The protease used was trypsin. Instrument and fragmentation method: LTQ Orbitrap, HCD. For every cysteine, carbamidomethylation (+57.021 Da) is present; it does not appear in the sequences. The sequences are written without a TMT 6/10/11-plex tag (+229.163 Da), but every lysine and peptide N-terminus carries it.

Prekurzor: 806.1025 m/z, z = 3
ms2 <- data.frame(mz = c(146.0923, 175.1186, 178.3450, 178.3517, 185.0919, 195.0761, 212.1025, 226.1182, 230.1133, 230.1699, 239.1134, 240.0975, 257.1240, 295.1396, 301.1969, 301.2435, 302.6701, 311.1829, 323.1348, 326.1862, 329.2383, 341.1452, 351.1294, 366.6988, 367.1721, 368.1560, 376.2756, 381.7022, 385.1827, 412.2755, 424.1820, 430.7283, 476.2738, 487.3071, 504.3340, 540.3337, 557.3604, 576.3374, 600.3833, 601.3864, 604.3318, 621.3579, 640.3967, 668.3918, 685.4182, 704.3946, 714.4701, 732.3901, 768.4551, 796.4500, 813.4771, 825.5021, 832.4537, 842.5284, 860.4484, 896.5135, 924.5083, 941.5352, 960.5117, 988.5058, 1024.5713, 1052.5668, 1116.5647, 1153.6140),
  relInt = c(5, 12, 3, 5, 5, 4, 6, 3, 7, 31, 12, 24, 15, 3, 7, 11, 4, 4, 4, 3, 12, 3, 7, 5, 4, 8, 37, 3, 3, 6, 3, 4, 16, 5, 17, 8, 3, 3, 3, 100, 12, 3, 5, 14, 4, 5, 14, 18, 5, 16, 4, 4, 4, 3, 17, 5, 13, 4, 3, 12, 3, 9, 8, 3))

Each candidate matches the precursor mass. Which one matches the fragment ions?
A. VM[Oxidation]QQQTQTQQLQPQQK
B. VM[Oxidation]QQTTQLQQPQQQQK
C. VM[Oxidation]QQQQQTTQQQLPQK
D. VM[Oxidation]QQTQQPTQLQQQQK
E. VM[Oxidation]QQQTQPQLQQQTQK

Choose C, VM[Oxidation]QQQQQTTQQQLPQK. Ion types: b and y; matched: 7 for A, 6 for B, 13 for C, 6 for D and 7 for E.

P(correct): 99%
Annotation: {"376.2756": "y1", "504.3340": "y2", "601.3864": "y3", "301.1969": "y3++", "714.4701": "y4", "842.5284": "y5", "329.2383": "b1", "476.2738": "b2", "604.3318": "b3", "732.3901": "b4", "860.4484": "b5", "988.5058": "b6", "1116.5647": "b7", "487.3071": "y2-NH3", "825.5021": "y5-NH3", "412.2755": "b2-CH4SO", "540.3337": "b3-CH4SO", "668.3918": "b4-CH4SO", "796.4500": "b5-CH4SO", "924.5083": "b6-CH4SO", "1052.5668": "b7-CH4SO", "1153.6140": "b8-CH4SO", "301.2435": "a1", "576.3374": "a3", "704.3946": "a4", "832.4537": "a5", "960.5117": "a6", "212.1025": "QT-H2O internal", "226.1182": "PQ internal", "230.1133": "QT internal", "257.1240": "QQ internal", "385.1827": "QQQ internal", "230.1699": "intact tag"}